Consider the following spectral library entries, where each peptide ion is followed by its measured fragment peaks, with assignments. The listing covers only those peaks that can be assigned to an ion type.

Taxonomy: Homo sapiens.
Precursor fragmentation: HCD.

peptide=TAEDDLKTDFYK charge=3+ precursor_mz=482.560
Mz:120.081, relInt:0.233, label:F immonium
Mz:129.103, relInt:0.732, label:y_1-H2O+
Mz:130.087, relInt:0.316, label:y_1-NH3+
Mz:136.076, relInt:0.352, label:Y immonium
Mz:145.097, relInt:1.000, label:a_2+
Mz:147.113, relInt:0.377, label:y_1+
Mz:155.082, relInt:0.095, label:b_2-H2O+
Mz:173.092, relInt:0.505, label:b_2+
Mz:199.072, relInt:0.047, label:int. TD-H2O
Mz:201.087, relInt:0.168, label:int. AE
Mz:217.082, relInt:0.075, label:int. TD
Mz:227.067, relInt:0.104, label:int. ED-H2O
Mz:242.187, relInt:0.061, label:int. LK
Mz:245.077, relInt:0.054, label:int. ED
Mz:310.176, relInt:0.240, label:y_2+
Mz:316.115, relInt:0.043, label:int. AED
Mz:342.093, relInt:0.182, label:int. EDD-H2O
Mz:345.178, relInt:0.045, label:int. KTD
Mz:360.104, relInt:0.166, label:int. EDD
Mz:364.151, relInt:0.154, label:int. TDF
Mz:401.212, relInt:0.058, label:y_6++
Mz:431.141, relInt:0.104, label:int. AEDD
Mz:457.245, relInt:0.261, label:y_3+
Mz:457.755, relInt:0.118, label:y_7++
Mz:492.246, relInt:0.066, label:int. KTDF
Mz:515.266, relInt:0.090, label:y_8++
Mz:527.216, relInt:0.059, label:int. TDFY
Mz:572.273, relInt:0.130, label:y_4+
Mz:572.782, relInt:0.156, label:y_9++
Mz:573.280, relInt:0.168, label:y_9++ isotope
Mz:628.297, relInt:0.233, label:y_10-H2O++
Mz:637.302, relInt:0.231, label:y_10++
Mz:655.308, relInt:0.147, label:y_5-H2O+
Mz:672.822, relInt:0.198, label:y_11++
Mz:673.321, relInt:0.721, label:y_5+
Mz:801.415, relInt:0.330, label:y_6+
Mz:914.503, relInt:0.124, label:y_7+
Mz:1029.536, relInt:0.063, label:y_8+
Mz:1144.550, relInt:0.132, label:y_9+
Assignment confidence: highly likely, 90%

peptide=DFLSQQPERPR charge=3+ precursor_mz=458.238
Mz:120.082, relInt:0.179, label:F immonium
Mz:173.128, relInt:0.019, label:int. LS-CO
Mz:175.120, relInt:0.076, label:y_1+
Mz:201.124, relInt:0.047, label:int. LS
Mz:216.098, relInt:0.056, label:int. SQ
Mz:235.108, relInt:0.702, label:a_2+
Mz:255.145, relInt:0.018, label:y_2-NH3+
Mz:263.103, relInt:0.163, label:b_2+
Mz:272.171, relInt:0.069, label:y_2+
Mz:319.175, relInt:0.024, label:y_5-NH3++
Mz:327.688, relInt:0.054, label:y_5++
Mz:344.158, relInt:0.038, label:int. SQQ
Mz:383.209, relInt:0.015, label:y_6-NH3++
Mz:391.717, relInt:0.024, label:y_6++
Mz:428.273, relInt:0.020, label:y_3+
Mz:441.212, relInt:0.013, label:int. SQQP
Mz:447.233, relInt:0.058, label:y_7-NH3++
Mz:455.747, relInt:0.097, label:y_7++
Mz:499.264, relInt:0.752, label:y_8++
Mz:546.800, relInt:0.039, label:y_9-H2O++
Mz:547.300, relInt:0.049, label:y_9-NH3++
Mz:555.807, relInt:1.000, label:y_9++
Mz:637.347, relInt:0.095, label:y_5-NH3+
Mz:654.374, relInt:0.085, label:y_5+
Mz:765.394, relInt:0.021, label:y_6-NH3+
Assignment confidence: almost certain, 99%